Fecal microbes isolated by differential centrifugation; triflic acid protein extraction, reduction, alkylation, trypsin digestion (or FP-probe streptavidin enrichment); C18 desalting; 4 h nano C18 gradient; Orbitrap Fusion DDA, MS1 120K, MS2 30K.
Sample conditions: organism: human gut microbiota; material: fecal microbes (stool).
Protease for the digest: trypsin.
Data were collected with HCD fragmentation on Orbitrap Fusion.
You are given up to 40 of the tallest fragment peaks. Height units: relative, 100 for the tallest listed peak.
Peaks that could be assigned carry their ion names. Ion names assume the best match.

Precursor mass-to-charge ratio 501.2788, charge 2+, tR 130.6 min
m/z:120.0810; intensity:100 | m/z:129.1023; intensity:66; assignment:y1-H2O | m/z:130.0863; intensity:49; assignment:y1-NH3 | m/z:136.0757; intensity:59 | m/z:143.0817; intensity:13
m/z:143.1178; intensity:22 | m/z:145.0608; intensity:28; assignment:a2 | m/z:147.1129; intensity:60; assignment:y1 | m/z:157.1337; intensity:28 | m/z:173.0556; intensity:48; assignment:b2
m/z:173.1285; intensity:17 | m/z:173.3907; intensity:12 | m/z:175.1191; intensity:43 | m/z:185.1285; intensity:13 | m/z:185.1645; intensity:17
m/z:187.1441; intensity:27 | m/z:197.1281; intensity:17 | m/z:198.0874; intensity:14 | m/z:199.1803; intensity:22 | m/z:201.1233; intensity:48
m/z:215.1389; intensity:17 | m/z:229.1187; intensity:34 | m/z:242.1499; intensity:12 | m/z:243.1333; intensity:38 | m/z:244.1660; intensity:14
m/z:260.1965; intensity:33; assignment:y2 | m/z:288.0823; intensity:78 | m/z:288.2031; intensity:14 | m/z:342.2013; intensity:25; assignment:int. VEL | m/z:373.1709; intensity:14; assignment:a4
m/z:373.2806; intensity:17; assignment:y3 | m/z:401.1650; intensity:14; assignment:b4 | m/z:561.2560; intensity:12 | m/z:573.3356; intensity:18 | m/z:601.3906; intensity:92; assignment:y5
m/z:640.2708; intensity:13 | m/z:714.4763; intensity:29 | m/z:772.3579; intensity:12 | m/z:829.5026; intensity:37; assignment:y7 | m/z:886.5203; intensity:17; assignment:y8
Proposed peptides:
* DGIDVELLK 80%
* DGDIVELLK 15%
The peaks leave doubt about the order of one residue pair.
Measured neutral mass: 1000.543 Da